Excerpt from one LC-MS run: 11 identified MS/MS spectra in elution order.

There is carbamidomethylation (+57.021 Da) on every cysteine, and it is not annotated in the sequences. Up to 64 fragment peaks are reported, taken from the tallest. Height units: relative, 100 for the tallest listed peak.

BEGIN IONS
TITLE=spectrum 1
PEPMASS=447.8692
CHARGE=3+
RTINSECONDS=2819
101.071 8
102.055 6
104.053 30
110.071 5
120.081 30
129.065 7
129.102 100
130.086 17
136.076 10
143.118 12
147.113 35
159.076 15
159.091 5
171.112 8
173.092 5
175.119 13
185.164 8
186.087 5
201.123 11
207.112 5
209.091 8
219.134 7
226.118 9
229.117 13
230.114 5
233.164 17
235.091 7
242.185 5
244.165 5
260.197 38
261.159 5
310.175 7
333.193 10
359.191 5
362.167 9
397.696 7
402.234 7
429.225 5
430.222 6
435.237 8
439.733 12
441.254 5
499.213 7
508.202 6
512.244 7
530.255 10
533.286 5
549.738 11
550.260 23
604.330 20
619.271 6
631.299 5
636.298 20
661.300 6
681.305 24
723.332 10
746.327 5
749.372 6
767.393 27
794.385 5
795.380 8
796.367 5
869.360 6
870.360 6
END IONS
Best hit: DKTGAGMMDCKK
Posterior probability: 0.99
Not ruled out: none
Monoisotopic mass: 1340.5887 Da | Bond coverage: 8 of 11
Peak labels:
| m/z | ion |
|---|---|
| 104.053 | Imm-M |
| 129.102 | y1-H2O |
| 130.086 | y1-NH3 |
| 147.113 | y1 |
| 173.092 | b3++ |
| 186.087 | GAG internal |
| 226.118 | b2-H2O |
| 230.114 | TGA internal |
| 435.237 | y3 |
| 499.213 | y9++ |
| 512.244 | b6-H2O |
| 530.255 | b6 |
| 549.738 | y10++ |
| 550.260 | y4 |
| 661.300 | b7 |
| 681.305 | y5 |
| 869.360 | y7 |
| 870.360 | y7 isotope |

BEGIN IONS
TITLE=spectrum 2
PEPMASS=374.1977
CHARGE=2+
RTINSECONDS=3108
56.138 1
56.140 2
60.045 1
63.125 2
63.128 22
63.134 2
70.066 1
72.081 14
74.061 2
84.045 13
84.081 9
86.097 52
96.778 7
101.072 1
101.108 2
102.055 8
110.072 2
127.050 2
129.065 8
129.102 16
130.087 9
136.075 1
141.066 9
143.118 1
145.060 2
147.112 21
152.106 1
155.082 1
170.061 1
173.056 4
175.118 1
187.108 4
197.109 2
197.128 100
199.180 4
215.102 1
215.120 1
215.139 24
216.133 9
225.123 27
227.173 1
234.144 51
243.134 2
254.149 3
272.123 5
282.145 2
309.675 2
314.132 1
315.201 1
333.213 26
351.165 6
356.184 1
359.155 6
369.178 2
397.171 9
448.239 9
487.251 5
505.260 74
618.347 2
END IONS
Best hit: ELGDVSK
Posterior probability: 0.99
Not ruled out: none
Monoisotopic mass: 746.3810 Da | Bond coverage: 6 of 6
Peak labels:
| m/z | ion |
|---|---|
| 60.045 | Imm-S |
| 72.081 | Imm-V |
| 84.045 | Imm-E-H2O |
| 84.081 | Imm-K-NH3 |
| 86.097 | Imm-L/I |
| 101.108 | Imm-K |
| 102.055 | a1 |
| 129.102 | y1-H2O |
| 130.087 | y1-NH3 |
| 145.060 | GD-CO internal |
| 147.112 | y1 |
| 173.056 | GD internal |
| 187.108 | VS internal |
| 215.102 | DV internal |
| 215.139 | a2 |
| 216.133 | y2-H2O |
| 225.123 | b2-H2O |
| 234.144 | y2 |
| 243.134 | b2 |
| 272.123 | GDV internal |
| 282.145 | b3-H2O |
| 309.675 | y6++ |
| 315.201 | y3-H2O |
| 333.213 | y3 |
| 359.155 | GDVS internal |
| 397.171 | b4-H2O |
| 448.239 | y4 |
| 487.251 | y5-H2O |
| 505.260 | y5 |
| 618.347 | y6 |

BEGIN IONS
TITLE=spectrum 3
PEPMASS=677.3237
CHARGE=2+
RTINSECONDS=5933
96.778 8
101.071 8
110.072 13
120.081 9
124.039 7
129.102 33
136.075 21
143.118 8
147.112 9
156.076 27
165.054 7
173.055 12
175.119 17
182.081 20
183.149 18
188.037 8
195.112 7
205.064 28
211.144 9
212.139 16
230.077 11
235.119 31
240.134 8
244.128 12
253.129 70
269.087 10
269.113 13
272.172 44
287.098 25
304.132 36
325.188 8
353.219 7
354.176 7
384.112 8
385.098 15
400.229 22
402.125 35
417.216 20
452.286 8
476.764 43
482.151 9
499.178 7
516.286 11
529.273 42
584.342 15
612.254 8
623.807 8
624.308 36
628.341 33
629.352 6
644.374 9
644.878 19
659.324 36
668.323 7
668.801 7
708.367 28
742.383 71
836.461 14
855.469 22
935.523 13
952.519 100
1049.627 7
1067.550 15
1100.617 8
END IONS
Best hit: DGNDPINVEQPR
Posterior probability: 0.99
Not ruled out: none
Monoisotopic mass: 1352.6321 Da | Bond coverage: 10 of 11
Peak labels:
| m/z | ion |
|---|---|
| 101.071 | Imm-Q |
| 173.055 | b2 |
| 175.119 | y1 |
| 183.149 | PI-CO internal |
| 211.144 | PI internal |
| 230.077 | ND internal |
| 269.087 | b3-H2O |
| 272.172 | y2 |
| 287.098 | b3 |
| 325.188 | PIN internal |
| 384.112 | b4-H2O |
| 385.098 | b4-NH3 |
| 400.229 | y3 |
| 402.125 | b4 |
| 476.764 | y8++ |
| 482.151 | b5-NH3 |
| 499.178 | b5 |
| 529.273 | y4 |
| 628.341 | y5 |
| 668.323 | p-H2O++ |
| 742.383 | y6 |
| 855.469 | y7 |
| 952.519 | y8 |
| 1067.550 | y9 |

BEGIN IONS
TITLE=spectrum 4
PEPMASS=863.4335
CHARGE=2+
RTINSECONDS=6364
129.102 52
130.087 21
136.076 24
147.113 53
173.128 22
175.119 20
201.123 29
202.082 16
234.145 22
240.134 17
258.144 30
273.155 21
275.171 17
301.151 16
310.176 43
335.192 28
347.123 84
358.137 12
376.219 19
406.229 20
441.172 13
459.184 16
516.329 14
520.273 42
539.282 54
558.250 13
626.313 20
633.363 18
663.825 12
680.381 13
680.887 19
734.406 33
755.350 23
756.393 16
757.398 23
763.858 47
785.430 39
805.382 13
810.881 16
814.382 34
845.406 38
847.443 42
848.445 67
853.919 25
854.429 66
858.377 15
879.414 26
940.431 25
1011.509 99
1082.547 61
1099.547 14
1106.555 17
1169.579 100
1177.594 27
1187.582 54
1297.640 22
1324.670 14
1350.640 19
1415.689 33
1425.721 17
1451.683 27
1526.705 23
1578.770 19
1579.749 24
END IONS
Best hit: SGGVTFAARPQDYTQK
Posterior probability: 0.99
Not ruled out: none
Monoisotopic mass: 1724.8482 Da | Bond coverage: 10 of 15
Peak labels:
| m/z | ion |
|---|---|
| 129.102 | y1-H2O |
| 130.087 | y1-NH3 |
| 136.076 | Imm-Y |
| 147.113 | y1 |
| 202.082 | b3 |
| 258.144 | y2-NH3 |
| 273.155 | a4 |
| 275.171 | y2 |
| 301.151 | b4 |
| 376.219 | y3 |
| 539.282 | y4 |
| 847.443 | b9 |
| 854.429 | p-H2O++ |
| 879.414 | y7 |
| 1106.555 | y9 |
| 1169.579 | b12-H2O |
| 1177.594 | y10 |
| 1187.582 | b12 |
| 1324.670 | y11 |
| 1350.640 | b13 |
| 1425.721 | y12 |
| 1451.683 | b14 |
| 1579.749 | b15 |

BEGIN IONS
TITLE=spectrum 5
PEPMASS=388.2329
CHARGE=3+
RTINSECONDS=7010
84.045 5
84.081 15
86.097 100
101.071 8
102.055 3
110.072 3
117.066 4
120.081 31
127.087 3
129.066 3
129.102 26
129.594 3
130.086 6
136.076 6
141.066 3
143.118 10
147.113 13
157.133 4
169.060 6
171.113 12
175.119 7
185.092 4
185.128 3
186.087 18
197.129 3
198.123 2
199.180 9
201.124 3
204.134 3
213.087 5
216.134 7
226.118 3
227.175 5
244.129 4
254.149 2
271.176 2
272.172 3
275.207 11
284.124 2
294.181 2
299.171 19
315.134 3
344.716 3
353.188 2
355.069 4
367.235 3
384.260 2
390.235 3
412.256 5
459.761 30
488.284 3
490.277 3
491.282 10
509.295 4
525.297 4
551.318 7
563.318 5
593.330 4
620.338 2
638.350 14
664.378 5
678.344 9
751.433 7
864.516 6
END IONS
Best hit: LGQLLFTDKK
Posterior probability: 0.99
Not ruled out: none
Monoisotopic mass: 1161.6758 Da | Bond coverage: 9 of 9
Peak labels:
| m/z | ion |
|---|---|
| 84.045 | Imm-Q-NH3 |
| 84.081 | Imm-K-NH3 |
| 86.097 | Imm-L/I |
| 101.071 | Imm-Q |
| 120.081 | Imm-F |
| 129.102 | y1-H2O |
| 129.594 | y2-NH3++ |
| 130.086 | y1-NH3 |
| 143.118 | a2 |
| 147.113 | y1 |
| 171.113 | b2 |
| 186.087 | GQ internal |
| 199.180 | LL-CO internal |
| 216.134 | DK-CO internal |
| 227.175 | LL internal |
| 244.129 | DK internal |
| 271.176 | a3 |
| 275.207 | y2 |
| 299.171 | b3 |
| 384.260 | a4 |
| 390.235 | y3 |
| 412.256 | b4 |
| 488.284 | y8-NH3++ |
| 491.282 | y4 |
| 525.297 | y9++ |
| 620.338 | y5-H2O |
| 638.350 | y5 |
| 751.433 | y6 |
| 864.516 | y7 |

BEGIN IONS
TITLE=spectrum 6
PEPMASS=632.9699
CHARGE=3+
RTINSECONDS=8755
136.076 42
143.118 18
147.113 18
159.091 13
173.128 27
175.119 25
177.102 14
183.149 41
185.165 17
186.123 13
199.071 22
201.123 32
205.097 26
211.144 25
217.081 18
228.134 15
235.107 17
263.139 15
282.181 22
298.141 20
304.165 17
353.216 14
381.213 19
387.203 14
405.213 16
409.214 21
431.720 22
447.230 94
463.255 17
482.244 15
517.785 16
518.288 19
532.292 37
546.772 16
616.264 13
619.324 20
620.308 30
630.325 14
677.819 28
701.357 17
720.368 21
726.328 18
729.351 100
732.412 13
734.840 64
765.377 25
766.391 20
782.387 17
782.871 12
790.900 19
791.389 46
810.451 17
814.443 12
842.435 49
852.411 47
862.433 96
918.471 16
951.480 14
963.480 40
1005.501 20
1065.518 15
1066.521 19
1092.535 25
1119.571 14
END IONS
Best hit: ESVLNDFSSGELSPCKK
Posterior probability: 0.99
Not ruled out: none
Monoisotopic mass: 1895.8935 Da | Bond coverage: 12 of 16
Peak labels:
| m/z | ion |
|---|---|
| 147.113 | y1 |
| 199.071 | b2-H2O |
| 217.081 | b2 |
| 298.141 | b3-H2O |
| 532.292 | y4 |
| 546.772 | y10++ |
| 619.324 | y5 |
| 620.308 | y11++ |
| 677.819 | y12++ |
| 726.328 | y13-NH3++ |
| 732.412 | y6 |
| 734.840 | y13++ |
| 782.871 | y14-NH3++ |
| 791.389 | y14++ |
| 918.471 | y8 |
| 1005.501 | y9 |
| 1092.535 | y10 |

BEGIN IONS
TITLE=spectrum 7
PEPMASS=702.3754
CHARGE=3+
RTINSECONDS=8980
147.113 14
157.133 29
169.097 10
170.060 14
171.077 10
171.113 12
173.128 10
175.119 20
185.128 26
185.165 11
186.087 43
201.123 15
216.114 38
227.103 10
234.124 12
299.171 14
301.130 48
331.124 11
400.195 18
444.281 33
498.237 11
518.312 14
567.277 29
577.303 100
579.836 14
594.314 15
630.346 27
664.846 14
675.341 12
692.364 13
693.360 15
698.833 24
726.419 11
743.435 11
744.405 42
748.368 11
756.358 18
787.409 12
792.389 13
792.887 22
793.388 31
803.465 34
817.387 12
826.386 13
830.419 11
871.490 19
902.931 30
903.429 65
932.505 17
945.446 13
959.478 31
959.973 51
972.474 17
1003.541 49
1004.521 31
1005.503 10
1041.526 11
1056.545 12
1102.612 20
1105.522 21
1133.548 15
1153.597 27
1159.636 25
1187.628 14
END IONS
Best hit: VVTLQANPEPPSQPEPFVR
Posterior probability: 0.90
Not ruled out: none
Monoisotopic mass: 2104.0953 Da | Bond coverage: 6 of 18
Peak labels:
| m/z | ion |
|---|---|
| 175.119 | y1 |
| 518.312 | y4 |
| 577.303 | y10++ |
| 726.419 | b7 |
| 744.405 | y6 |
| 1056.545 | y9 |
| 1153.597 | y10 |

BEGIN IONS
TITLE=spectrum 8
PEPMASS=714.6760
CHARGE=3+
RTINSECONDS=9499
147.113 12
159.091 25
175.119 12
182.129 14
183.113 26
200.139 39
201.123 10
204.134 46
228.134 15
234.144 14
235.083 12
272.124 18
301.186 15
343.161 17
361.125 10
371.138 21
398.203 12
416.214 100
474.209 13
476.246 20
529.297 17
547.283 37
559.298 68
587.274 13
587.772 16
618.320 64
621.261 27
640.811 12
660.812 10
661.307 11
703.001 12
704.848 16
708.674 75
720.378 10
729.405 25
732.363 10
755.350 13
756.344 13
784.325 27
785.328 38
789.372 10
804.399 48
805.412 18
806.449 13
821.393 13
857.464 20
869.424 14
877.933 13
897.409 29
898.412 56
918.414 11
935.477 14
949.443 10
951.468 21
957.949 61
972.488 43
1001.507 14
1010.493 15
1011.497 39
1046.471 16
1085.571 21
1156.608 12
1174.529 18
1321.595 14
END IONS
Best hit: QVCLDRYQQFWAAGNASK
Posterior probability: 0.99
Not ruled out: none
Monoisotopic mass: 2141.0113 Da | Bond coverage: 10 of 17
Peak labels:
| m/z | ion |
|---|---|
| 147.113 | y1 |
| 159.091 | Imm-W |
| 200.139 | a2 |
| 228.134 | b2 |
| 234.144 | y2 |
| 371.138 | b3-NH3 |
| 476.246 | y5 |
| 547.283 | y6 |
| 587.274 | b9-H2O++ |
| 587.772 | b9-NH3++ |
| 618.320 | y7 |
| 660.812 | b10-H2O++ |
| 661.307 | b10-NH3++ |
| 708.674 | p-H2O+++ |
| 755.350 | b6-NH3 |
| 789.372 | b12-H2O++ |
| 804.399 | y8 |
| 821.393 | y14++ |
| 869.424 | y15-NH3++ |
| 877.933 | y15++ |
| 918.414 | b7-NH3 |
| 949.443 | y16-NH3++ |
| 951.468 | y9 |
| 957.949 | y16++ |
| 1046.471 | b8-NH3 |
| 1174.529 | b9-NH3 |
| 1321.595 | b10-NH3 |
Looks chimeric with: AAEALDQGLPWTR, charge 2, m/z 714.37; its peaks: y1 175.119, b3 272.124, b4 343.161, y4 559.298, y6 729.405, y7 857.464, y8 972.488, y9 1085.571, y10 1156.608

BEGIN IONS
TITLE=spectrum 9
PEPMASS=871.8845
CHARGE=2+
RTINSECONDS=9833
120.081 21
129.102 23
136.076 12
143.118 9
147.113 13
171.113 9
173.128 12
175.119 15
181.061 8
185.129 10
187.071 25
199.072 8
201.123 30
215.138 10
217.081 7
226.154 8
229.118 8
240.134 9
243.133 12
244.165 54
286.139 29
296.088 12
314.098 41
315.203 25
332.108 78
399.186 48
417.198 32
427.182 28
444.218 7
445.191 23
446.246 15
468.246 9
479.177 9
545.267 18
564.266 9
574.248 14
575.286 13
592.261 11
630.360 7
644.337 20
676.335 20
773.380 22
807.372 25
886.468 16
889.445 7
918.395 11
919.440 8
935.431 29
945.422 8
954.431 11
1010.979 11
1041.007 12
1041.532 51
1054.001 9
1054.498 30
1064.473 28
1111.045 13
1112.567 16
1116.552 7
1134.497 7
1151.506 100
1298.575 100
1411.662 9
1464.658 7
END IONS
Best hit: ESDIFSEQMTEMAPK
Posterior probability: 0.99
Not ruled out: none
Monoisotopic mass: 1741.7539 Da | Bond coverage: 13 of 14
Peak labels:
| m/z | ion |
|---|---|
| 120.081 | Imm-F |
| 129.102 | y1-H2O |
| 147.113 | y1 |
| 199.072 | b2-H2O |
| 201.123 | DI-CO internal |
| 217.081 | b2 |
| 226.154 | y2-H2O |
| 229.118 | DI internal |
| 244.165 | y2 |
| 314.098 | b3-H2O |
| 315.203 | y3 |
| 332.108 | b3 |
| 417.198 | a4 |
| 427.182 | b4-H2O |
| 445.191 | b4 |
| 446.246 | y4 |
| 564.266 | a5 |
| 574.248 | b5-H2O |
| 575.286 | y5 |
| 592.261 | b5 |
| 676.335 | y6 |
| 807.372 | y7 |
| 935.431 | y8 |
| 1064.473 | y9 |
| 1151.506 | y10 |
| 1298.575 | y11 |
| 1411.662 | y12 |

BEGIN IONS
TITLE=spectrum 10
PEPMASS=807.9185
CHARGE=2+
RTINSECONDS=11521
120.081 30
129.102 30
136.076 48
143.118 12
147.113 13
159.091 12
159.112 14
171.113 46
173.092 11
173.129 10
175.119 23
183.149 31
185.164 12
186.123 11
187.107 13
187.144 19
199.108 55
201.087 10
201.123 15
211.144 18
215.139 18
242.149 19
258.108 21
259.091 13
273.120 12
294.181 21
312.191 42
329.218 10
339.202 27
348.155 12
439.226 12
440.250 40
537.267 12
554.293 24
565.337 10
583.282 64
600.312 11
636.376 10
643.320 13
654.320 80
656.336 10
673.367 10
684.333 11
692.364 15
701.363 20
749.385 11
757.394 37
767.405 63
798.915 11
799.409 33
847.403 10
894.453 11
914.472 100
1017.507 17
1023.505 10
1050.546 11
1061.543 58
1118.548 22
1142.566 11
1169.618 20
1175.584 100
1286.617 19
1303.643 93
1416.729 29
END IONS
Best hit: TPIQNFFLAGSYTR
Posterior probability: 0.99
Not ruled out: none
Monoisotopic mass: 1613.8202 Da | Bond coverage: 11 of 13
Peak labels:
| m/z | ion |
|---|---|
| 120.081 | Imm-F |
| 136.076 | Imm-Y |
| 171.113 | a2 |
| 175.119 | y1 |
| 183.149 | PI-CO internal |
| 199.108 | b2 |
| 211.144 | PI internal |
| 242.149 | IQ internal |
| 294.181 | b3-H2O |
| 312.191 | b3 |
| 339.202 | PIQ internal |
| 439.226 | y3 |
| 440.250 | b4 |
| 537.267 | b5-NH3 |
| 554.293 | b5 |
| 583.282 | y5 |
| 600.312 | PIQNF internal |
| 643.320 | y11-H2O++ |
| 654.320 | y6 |
| 673.367 | a6 |
| 684.333 | b6-NH3 |
| 701.363 | b6 |
| 757.394 | y13++ |
| 767.405 | y7 |
| 798.915 | p-H2O++ |
| 799.409 | p-NH3++ |
| 914.472 | y8 |
| 1061.543 | y9 |
| 1175.584 | y10 |
| 1286.617 | y11-NH3 |
| 1303.643 | y11 |
| 1416.729 | y12 |

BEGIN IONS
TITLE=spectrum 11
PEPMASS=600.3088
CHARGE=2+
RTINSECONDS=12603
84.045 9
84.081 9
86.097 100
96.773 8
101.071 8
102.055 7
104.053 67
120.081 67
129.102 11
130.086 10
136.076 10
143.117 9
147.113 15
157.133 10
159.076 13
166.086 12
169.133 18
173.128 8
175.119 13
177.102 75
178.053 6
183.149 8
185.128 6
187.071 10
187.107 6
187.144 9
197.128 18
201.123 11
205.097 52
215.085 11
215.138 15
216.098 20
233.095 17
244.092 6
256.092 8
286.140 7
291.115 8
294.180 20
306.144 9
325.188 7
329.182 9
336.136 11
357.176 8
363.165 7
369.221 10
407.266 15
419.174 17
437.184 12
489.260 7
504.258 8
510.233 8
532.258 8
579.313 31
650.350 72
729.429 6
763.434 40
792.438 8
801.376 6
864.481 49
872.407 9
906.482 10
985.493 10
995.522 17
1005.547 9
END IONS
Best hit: GFMTIAGDLFK
Posterior probability: 0.99
Not ruled out: none
Monoisotopic mass: 1198.6056 Da | Bond coverage: 8 of 10
Peak labels:
| m/z | ion |
|---|---|
| 84.081 | Imm-K-NH3 |
| 86.097 | Imm-L/I |
| 104.053 | Imm-M |
| 120.081 | Imm-F |
| 129.102 | y1-H2O |
| 130.086 | y1-NH3 |
| 147.113 | y1 |
| 157.133 | IA-CO internal |
| 177.102 | a2 |
| 185.128 | IA internal |
| 187.144 | TI-CO internal |
| 197.128 | TI-H2O internal |
| 205.097 | b2 |
| 215.085 | MT-H2O internal |
| 215.138 | TI internal |
| 233.095 | MT internal |
| 244.092 | AGD internal |
| 286.140 | GDL internal |
| 294.180 | y2 |
| 336.136 | b3 |
| 357.176 | IAGD internal |
| 407.266 | y3 |
| 419.174 | b4-H2O |
| 437.184 | b4 |
| 489.260 | y9-H2O++ |
| 532.258 | b5-H2O |
| 579.313 | y5 |
| 650.350 | y6 |
| 763.434 | y7 |
| 864.481 | y8 |
| 995.522 | y9 |

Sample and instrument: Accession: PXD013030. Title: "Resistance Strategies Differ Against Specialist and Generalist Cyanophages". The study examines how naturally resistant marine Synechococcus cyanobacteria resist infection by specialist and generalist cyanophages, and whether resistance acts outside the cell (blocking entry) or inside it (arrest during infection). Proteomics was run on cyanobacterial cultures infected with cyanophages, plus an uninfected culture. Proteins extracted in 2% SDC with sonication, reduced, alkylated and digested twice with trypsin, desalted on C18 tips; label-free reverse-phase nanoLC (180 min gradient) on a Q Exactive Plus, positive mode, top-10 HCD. The sample: organism: Synechococcus; treatment: cyanophage infection. Proteolysis was carried out with trypsin. MS/MS fragmentation: HCD.